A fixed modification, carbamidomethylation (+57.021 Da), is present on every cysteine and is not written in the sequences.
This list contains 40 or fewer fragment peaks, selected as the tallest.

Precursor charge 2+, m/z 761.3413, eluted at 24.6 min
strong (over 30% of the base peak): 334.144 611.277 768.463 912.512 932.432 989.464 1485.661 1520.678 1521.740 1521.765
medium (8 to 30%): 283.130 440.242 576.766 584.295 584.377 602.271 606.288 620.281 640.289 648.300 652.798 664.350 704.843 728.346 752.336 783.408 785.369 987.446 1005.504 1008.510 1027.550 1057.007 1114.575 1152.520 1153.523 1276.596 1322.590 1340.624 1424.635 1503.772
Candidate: RPWGSGSGFGYSTY (0.99)
Elemental formula: C70H92N18O21 | Monoisotopic mass: 1520.6684 Da | Precursor mass error: -0.3 ppm | Cleavages seen: 8 of 13 | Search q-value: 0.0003 | Measured neutral mass: 1520.668 Da | Residues the ladder does not order: R1-W3, G4-S5, G6-S7, T13-Y14
Annotated peaks:
| m/z | ion |
|---|---|
| 989.46 | b10 |
| 611.28 | b12-H2O 2+ |
| 932.43 | b9 |
| 1153.52 | b11 M+1 |
| 785.37 | b8 |
| 1322.59 | b13-H2O |
| 576.77 | b11 2+ |
| 752.34 | precursor-H2O 2+ |
| 283.13 | y2 |
| 1152.52 | b11 |
| 728.35 | b7 |
| 440.24 | b3 |
| 584.30 | b5 |
| 620.28 | b12 2+ |

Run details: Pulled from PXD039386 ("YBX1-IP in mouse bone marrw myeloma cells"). This one is from Mus musculus. The sample: material: bone marrow myeloma cells; treatment: immunoprecipitation with anti-YBX1 antibody; extract: YBX1 immunoprecipitate, in-gel trypsin digest. The protein sample was treated with trypsin for digestion. Note that the data were acquired on Q Exactive HF with CID fragmentation.